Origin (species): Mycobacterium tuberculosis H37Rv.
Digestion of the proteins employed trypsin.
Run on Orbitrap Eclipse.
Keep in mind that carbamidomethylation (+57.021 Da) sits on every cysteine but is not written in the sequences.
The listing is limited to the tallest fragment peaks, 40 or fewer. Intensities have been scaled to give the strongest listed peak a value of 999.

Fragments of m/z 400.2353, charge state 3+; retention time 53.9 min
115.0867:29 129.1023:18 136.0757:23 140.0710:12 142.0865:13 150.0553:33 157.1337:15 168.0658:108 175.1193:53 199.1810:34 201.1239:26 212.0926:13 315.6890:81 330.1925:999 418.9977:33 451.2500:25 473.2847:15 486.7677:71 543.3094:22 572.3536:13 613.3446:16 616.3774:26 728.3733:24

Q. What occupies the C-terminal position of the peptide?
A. R, that is, arginine.

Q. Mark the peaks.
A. y1+ 175.1193, y5++ 315.6890, y8++ 451.2500, y9++ 486.7677, y10++ 543.3094, y5-NH3+ 613.3446, y6-NH3+ 728.3733, a2+ 199.1810

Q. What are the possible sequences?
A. ILAGVDGEIRR (almost certain)

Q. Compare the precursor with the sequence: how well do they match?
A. The m/z should be 400.2349 in theory, so the error is +0.9 ppm.

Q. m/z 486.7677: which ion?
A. m/z 486.7677 represents y9++, namely the last 9 residues (AGVDGEIRR), charge 2+.

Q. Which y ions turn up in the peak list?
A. y1, y5, y8, y9 and y10.